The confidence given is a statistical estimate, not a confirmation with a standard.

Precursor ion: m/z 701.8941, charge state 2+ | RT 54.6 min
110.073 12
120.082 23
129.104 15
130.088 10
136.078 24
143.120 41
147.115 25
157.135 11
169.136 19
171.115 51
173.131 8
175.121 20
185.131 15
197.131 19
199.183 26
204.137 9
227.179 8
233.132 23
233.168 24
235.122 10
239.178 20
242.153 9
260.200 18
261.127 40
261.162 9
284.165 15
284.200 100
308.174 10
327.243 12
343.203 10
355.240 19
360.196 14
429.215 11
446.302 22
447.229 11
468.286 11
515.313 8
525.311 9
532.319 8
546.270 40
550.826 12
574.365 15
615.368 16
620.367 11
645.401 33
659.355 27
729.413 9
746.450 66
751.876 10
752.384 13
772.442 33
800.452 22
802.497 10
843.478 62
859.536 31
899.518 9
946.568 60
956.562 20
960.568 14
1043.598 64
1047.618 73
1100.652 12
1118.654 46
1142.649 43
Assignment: YPVSIALLGQADR 0.99
PTMs: none
Mass error: +8.6 ppm
Bonds covered: 9 of 12
Observed mass: 1401.774 Da
Interpreted peaks:
m/z 136.078: immonium Y
m/z 175.121: y1
m/z 233.132: a2
m/z 261.127: b2
m/z 284.165: internal PVS
m/z 360.196: b3
m/z 429.215: b4-18
m/z 447.229: b4
m/z 468.286: internal PVSIA
m/z 546.270: y5
m/z 620.367: y12^2
m/z 659.355: y6
m/z 772.442: y7
m/z 843.478: y8
m/z 956.562: y9
m/z 1043.598: y10
Apparently also in the isolation window: GLLATSLTAQSVLK, 2+, precursor 701.43. Ions: y1 147.115, b2 171.115, y2 260.200, b3 284.200, b4 355.240, y4 446.302, y5 574.365, y6 645.401, y7 746.450, y8 859.536, y9 946.568, y10 1047.618, y11 1118.654, b12 1142.649

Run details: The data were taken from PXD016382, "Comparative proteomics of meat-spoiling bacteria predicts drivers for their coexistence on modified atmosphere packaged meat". Recorded for this sample: material: bacterial cells; medium: meat simulation medium; time: exponential growth phase. Proteolytic enzyme: trypsin. For these measurements the instrument was Q Exactive HF-X and fragmentation was done by HCD.